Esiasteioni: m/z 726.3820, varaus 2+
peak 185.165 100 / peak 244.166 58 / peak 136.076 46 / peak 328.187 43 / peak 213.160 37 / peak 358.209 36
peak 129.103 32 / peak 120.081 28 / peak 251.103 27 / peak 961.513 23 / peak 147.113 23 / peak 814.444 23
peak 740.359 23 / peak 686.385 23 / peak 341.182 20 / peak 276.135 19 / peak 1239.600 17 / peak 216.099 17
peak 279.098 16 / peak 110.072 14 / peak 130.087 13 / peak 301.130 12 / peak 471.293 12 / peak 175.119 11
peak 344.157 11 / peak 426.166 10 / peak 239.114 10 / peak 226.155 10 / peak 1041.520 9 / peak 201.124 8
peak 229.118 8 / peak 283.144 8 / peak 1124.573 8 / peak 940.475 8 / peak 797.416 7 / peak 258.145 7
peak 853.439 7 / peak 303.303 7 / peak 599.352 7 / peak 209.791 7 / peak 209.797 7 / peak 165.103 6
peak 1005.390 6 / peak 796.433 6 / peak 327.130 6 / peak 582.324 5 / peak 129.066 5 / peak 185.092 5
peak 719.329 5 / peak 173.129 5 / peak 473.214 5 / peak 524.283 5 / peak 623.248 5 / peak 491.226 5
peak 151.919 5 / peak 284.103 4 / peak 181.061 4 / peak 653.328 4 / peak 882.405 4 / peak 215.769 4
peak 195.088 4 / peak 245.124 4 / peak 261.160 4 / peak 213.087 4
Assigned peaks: 120.081 Imm-F; 129.103 y1-H2O; 130.087 y1-NH3; 136.076 Imm-Y; 147.113 y1; 185.165 a2; 201.124 int ID-CO; 213.160 b2; 216.099 int QS; 226.155 y2-H2O; 229.118 int ID; 244.166 y2; 251.103 int DY-CO; 276.135 int FQ; 279.098 int DY; 328.187 b3; 341.182 y3-NH3; 344.157 int QSQ; 358.209 y3; 426.166 int DYF; 471.293 y4; 491.226 int FQSQ; 582.324 y5-NH3; 599.352 y5; 686.385 y6; 796.433 y7-H2O; 797.416 y7-NH3; 814.444 y7; 961.513 y8; 1124.573 y9; 1239.600 y10
Shortlist: {"VIDYFQSQINPK": "near certain, 99%"}
Mods: none
Elemental formula: C67H102N16O20
Error: +2.6 ppm
Protein: Pulmonary surfactant-associated protein B (Sftpb, P50405)
Position in protein: 122-133
Observed mass: 1450.749 Da
Cleavage: one end was not made by the enzyme
Stretches of unproven order: V1-I2

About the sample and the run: Material from Mus musculus was analysed. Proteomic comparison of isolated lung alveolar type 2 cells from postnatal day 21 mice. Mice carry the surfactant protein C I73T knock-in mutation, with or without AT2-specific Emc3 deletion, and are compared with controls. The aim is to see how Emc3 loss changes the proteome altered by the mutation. The protease here was trypsin. For these measurements the instrument was Q Exactive HF and fragmentation was done by HCD.